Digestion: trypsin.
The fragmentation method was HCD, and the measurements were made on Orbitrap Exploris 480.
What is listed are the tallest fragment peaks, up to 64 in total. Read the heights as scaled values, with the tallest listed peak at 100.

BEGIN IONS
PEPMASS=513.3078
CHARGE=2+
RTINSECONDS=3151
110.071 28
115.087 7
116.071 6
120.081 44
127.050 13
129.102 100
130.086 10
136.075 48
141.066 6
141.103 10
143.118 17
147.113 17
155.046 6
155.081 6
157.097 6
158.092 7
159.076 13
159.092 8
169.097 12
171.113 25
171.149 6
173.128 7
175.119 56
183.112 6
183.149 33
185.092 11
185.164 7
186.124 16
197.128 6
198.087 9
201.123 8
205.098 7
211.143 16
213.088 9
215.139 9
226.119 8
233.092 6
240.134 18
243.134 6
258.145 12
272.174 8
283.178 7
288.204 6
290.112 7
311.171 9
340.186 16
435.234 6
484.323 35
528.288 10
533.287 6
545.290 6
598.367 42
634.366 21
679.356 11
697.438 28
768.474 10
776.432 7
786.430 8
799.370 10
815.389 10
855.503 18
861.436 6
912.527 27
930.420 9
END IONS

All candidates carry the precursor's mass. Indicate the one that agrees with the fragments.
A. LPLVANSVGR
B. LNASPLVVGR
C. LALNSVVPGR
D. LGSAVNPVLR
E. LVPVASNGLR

Answer: D

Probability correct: 99%
What each peak is: 143.118 is a2; 158.092 is y1-NH3; 171.113 is b2; 175.119 is y1; 240.134 is b3-H2O; 258.145 is b3; 288.204 is y2; 311.171 is b4-H2O; 484.323 is y4; 598.367 is y5; 697.438 is y6; 768.474 is y7; 855.503 is y8; 912.527 is y9